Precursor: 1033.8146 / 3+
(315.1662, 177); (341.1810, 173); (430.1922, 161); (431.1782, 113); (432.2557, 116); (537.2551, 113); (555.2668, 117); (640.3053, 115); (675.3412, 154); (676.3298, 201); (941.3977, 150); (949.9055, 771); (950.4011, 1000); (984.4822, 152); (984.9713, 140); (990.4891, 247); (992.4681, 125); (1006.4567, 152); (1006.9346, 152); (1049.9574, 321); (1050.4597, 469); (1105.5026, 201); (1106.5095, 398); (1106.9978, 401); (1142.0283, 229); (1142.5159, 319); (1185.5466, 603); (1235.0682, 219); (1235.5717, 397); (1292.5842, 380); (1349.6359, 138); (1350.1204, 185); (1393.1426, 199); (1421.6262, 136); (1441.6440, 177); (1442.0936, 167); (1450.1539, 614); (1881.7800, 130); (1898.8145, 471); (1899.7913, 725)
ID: unidentified
Precursor neutral mass: 3098.422 Da

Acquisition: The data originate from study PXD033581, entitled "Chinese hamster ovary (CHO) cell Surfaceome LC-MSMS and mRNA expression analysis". Sample organism: Cricetulus griseus. Sample details: strain: CHO cells; material: cells; extract: cell surface capture N-glycopeptides (biotin hydrazide, streptavidin, PNGaseF release). The digestion used trypsin. Spectra were acquired on Q Exactive HF-X.